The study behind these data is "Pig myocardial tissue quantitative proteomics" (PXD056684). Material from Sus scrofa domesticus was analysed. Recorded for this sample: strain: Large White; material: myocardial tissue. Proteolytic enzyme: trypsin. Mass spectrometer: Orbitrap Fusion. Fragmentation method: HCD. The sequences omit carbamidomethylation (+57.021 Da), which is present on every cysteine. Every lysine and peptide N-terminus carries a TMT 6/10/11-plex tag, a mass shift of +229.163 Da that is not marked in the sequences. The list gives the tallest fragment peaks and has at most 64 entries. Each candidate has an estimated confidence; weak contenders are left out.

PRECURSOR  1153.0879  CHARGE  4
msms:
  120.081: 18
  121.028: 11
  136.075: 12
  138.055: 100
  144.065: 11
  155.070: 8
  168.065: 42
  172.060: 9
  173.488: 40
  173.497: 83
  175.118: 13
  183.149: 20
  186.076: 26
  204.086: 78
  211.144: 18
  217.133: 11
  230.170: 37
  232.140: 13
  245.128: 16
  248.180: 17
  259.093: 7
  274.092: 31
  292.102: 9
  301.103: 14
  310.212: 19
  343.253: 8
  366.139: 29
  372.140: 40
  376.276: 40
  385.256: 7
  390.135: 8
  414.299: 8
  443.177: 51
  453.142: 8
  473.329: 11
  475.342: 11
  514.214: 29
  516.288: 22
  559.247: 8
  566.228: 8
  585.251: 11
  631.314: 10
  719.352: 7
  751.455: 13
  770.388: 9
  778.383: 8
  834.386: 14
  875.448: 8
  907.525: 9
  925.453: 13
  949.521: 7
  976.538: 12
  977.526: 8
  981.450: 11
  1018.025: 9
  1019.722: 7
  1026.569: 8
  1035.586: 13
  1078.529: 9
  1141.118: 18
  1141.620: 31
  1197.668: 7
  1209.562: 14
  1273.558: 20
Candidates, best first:
#1 M(+15.99)NEVDFYEPFMEEPIVIPDKPYTEEEIVEFVK	0.90
Mods: oxidation on M1
Molecular formula: C205[13C]12H325N38[15N]3O64S2
Calculated mass: 4608.3192 Da
Error: +0.7 ppm
Explained intensity: 22%
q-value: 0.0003
Precursor neutral mass: 4608.322 Da
Order not fixed by the main ion series: M1-V4, Y7-E8, P9-V16, P18-V28, E29-F30
Ion assignments:
y1	376.276
y2	475.342
y4	751.455
y15++	1141.118
y16++	1197.668
b4	719.352
b5	834.386
b6	981.450
b8	1273.558
y13-NH3++	1026.569
b5-CH4SO	770.388
b8-CH4SO	1209.562
imm. F	120.081
imm. Y	136.075
intact tag	230.170
y15++ M+1	1141.620